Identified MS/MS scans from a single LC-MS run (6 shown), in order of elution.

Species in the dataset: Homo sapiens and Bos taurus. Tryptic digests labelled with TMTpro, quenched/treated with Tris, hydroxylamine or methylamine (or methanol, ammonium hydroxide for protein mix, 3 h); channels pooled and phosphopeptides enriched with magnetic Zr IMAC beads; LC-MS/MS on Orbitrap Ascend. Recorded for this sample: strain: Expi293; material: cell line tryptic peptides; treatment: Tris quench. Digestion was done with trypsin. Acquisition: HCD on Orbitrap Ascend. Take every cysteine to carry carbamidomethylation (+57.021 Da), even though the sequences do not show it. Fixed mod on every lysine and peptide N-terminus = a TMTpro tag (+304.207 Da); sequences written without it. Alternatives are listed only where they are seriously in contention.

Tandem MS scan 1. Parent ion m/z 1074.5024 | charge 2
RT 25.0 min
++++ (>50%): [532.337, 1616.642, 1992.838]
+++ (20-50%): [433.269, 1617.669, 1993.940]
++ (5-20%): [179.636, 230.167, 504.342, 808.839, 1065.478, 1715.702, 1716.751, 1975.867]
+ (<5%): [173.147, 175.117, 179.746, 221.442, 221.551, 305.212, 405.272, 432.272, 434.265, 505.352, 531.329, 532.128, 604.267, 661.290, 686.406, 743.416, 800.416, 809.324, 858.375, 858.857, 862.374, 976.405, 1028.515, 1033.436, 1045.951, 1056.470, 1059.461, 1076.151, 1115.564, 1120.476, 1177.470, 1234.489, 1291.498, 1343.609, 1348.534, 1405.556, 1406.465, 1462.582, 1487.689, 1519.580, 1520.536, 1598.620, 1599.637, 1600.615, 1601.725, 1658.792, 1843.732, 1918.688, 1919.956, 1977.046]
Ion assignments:
175.117	y1 +R
604.267	y8
661.290	y9 +G
862.374	y12 +GGS
976.405	y14 +GG
1033.436	y15 +G
1120.476	y16 +S
1177.470	y17 +G
1234.489	y18 +G
1291.498	y19 +G
1348.534	y20 +G
1405.556	y21 +G
1462.582	y22 +G
1519.580	y23 +G
1616.642	y24 +P
808.839	y24^2
1715.702	y25 +V
858.375	y25^2
433.269	b1 +Q
532.337	b2 +V
686.406	b4 +PG
743.416	b5 +G
1028.515	b10
1115.564	b11 +S
1487.689	b17
1601.725	b19 +GG
1658.792	b20 +G
1598.620	y24-18
1599.637	y24-17
405.272	a1
504.342	a2
1065.478	precursor-18^2
305.212	tag ion
Best match: QVPGGGGGGGSGGGGGSGGGGSGGGR
How sure: 0.90
Mods: only the fixed ones; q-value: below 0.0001; Measured neutral mass: 2146.990 Da

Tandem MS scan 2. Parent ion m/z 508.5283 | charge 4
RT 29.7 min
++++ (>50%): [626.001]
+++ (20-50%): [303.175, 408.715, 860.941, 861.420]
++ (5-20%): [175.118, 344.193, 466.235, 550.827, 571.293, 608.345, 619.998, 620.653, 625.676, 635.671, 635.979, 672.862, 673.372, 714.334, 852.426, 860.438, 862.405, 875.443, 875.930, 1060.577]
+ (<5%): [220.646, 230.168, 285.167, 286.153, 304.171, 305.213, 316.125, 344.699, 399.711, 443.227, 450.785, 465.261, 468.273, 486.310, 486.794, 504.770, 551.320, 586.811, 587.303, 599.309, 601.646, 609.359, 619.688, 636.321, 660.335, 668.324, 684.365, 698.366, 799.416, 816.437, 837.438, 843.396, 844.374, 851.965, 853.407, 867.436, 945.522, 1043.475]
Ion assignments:
175.118	y1 +R
344.193	y5^2
816.437	y6 +E
408.715	y6^2
466.235	y7^2 +D
468.273	b1 +Y
450.785	b2^2 +K
486.310	b3^2 +A
550.827	b4^2 +E
608.345	b5^2 +D
672.862	b6^2 +E
286.153	y2-18
443.227	y3-17
571.293	y4-17
799.416	y6-17
399.711	y6-18^2
1043.475	y8-17
305.213	tag ion
Best match: YKAEDEVQRER
How sure: 0.99
Mods: only the fixed ones; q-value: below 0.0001; Measured neutral mass: 2030.084 Da

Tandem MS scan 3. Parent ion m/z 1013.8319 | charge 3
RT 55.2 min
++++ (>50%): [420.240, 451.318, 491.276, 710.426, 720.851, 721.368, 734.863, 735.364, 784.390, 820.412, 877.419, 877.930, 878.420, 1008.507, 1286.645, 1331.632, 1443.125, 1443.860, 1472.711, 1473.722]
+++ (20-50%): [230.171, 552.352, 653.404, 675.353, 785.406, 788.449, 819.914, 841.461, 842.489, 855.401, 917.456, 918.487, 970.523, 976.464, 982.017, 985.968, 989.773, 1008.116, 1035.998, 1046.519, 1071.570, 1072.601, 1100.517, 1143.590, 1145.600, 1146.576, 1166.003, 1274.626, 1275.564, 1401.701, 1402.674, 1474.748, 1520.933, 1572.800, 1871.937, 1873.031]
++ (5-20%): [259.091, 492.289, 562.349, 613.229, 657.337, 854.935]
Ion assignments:
451.318	y1 +K
653.404	y3 +TT
710.426	y4 +G
841.461	y5 +M
970.523	y6 +E
1071.570	y7 +T
1286.645	y10 +GSA
1401.701	y11 +D
1472.711	y12 +A
854.935	y14^2 +HV
420.240	b1 +D
491.276	b2 +A
675.353	b4 +PS
788.449	b5 +L
1046.519	b7 +EE
1145.600	b8 +V
1274.626	b9 +E
1331.632	b10 +G
734.863	b11^2 +H
784.390	b12^2 +V
819.914	b13^2 +A
877.419	b14^2 +D
657.337	b4-18
735.364	b11^2 M+1
820.412	b13^2 M+1
1473.722	y12 M+1
Best match: DAPSLEEVEGHVADGSATEMGTTK
How sure: 0.99
Mods: only the fixed ones; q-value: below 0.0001; Measured neutral mass: 3038.474 Da

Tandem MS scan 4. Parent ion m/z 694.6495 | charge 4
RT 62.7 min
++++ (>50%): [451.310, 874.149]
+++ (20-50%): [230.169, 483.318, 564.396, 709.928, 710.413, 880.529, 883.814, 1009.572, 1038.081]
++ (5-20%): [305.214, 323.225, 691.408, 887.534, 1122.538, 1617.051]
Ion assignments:
887.534	y5
483.318	b3^2 +DLK
709.928	b7^2
880.529	b10^2 +LLD
1009.572	b12^2 +EE
1038.081	b13^2 +G
305.214	tag ion
Best match: DLKPENILLDEEGHIK
How sure: 0.90
Mods: only the fixed ones; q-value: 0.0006; Measured neutral mass: 2774.569 Da

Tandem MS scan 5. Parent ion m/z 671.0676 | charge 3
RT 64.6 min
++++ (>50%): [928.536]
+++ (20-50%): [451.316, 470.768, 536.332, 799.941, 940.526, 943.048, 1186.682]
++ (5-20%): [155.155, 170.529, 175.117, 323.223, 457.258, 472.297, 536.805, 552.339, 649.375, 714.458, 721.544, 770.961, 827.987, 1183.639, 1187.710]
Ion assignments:
175.117	y1 +R
714.458	y6
940.526	y8 +PE
470.768	y8^2
323.223	b3^2 +RAL
472.297	b7^2
536.332	b9^2 +GA
649.375	b11^2 +PE
Best match: RALIAGGGAPEIELALR
How sure: 0.90
Mods: only the fixed ones; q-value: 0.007; Measured neutral mass: 2010.181 Da

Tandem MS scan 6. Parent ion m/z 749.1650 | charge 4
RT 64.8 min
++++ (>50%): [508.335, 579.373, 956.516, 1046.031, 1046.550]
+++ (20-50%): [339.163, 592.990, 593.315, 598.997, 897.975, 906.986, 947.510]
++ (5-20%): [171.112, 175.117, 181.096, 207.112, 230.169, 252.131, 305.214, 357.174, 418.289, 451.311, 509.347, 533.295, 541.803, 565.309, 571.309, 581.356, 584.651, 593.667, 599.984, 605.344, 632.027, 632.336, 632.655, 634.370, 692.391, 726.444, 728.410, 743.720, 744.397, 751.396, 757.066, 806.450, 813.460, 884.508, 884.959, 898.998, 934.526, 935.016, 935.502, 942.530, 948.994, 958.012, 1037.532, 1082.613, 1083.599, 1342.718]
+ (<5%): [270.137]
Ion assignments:
451.311	y1 +K
508.335	y2 +G
579.373	y3 +A
726.444	y4 +F
813.460	y5 +S
884.508	y6 +A
1082.613	y8 +PT
541.803	y8^2
634.370	b3 +TID
692.391	b9^2
571.309	b12^3 +LNT
906.986	b13^2 +T
956.516	b14^2 +V
533.295	y8-17^2
897.975	b13-18^2
947.510	b14-18^2
1046.550	b16-18^2
339.163	ELN-18 internal
357.174	ELN internal
305.214	tag ion
Best match: TIDDRIVHELNTTVPTASFAGK
How sure: 0.90
Mods: only the fixed ones; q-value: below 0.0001; Measured neutral mass: 2992.631 Da